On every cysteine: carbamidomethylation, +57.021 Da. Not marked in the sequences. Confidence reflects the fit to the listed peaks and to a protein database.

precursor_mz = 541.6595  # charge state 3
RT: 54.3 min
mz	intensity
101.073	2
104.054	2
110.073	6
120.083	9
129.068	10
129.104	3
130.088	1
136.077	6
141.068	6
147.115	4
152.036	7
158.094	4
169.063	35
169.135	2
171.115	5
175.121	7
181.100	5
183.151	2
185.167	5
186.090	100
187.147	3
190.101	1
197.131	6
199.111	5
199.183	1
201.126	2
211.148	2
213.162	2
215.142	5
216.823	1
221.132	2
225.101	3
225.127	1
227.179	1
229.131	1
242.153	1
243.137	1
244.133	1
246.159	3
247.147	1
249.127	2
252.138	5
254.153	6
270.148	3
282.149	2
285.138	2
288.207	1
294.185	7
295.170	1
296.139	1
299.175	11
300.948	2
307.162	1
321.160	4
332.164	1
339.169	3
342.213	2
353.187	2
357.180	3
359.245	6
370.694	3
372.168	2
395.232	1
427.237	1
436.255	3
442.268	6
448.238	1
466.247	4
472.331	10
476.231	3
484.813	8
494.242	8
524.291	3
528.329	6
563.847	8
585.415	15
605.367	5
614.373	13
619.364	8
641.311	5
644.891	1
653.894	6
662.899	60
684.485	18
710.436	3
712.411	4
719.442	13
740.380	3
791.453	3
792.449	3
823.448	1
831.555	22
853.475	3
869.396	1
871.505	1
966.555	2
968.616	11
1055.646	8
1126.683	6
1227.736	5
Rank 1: GQLPTASHFVIILAR - 99%
Modified residues: none
Chemical formula: C75H123N21O19
Calculated mass: 1621.9304 Da
Mass error: +16.2 ppm
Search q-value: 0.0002
Organism: Carnobacterium maltaromaticum
Observed mass: 1621.957 Da
Assignments: 186.090 b2, 662.899 y12++, 169.063 b2-NH3, 831.555 y7, 684.485 y6, 585.415 y5, 719.442 y13++, 614.373 y11++, 968.616 y8, 299.175 b3, 472.331 y4, 120.083 immonium F, 484.813 y8++, 1055.646 y9, 494.242 internal PTASH, 563.847 y10++, 175.121 y1, 653.894 y12-H2O++, 442.268 y12+++, 528.329 y9++, 1126.683 y10, 359.245 y3, 110.073 immonium H, 171.115 internal PT-CO, 641.311 internal PTASHF, 185.167 internal VI-CO, 252.138 internal PTA-H2O, 605.367 y11-H2O++, 181.100 internal PT-H2O, 1227.736 y11, 199.111 internal PT, 158.094 a2, 246.159 y2, 225.101 internal SH, 357.180 internal PTAS, 270.148 internal PTA, 710.436 y13-H2O++, 213.162 internal VI, 282.149 b3-NH3, 183.151 internal LP-CO, 101.073 immonium Q, 285.138 internal HF, 372.168 internal SHF, 211.148 internal LP, 229.131 y2-NH3, 296.139 internal ASH, 199.183 internal II-CO, 242.153 internal QL, 247.147 internal FV, 227.179 internal II

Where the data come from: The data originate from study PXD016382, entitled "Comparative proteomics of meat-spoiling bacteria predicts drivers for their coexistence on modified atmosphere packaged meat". Sample conditions: material: bacterial cells; medium: meat simulation medium; time: exponential growth phase. The protease used was trypsin. Note that the data were acquired on Q Exactive HF-X with HCD fragmentation.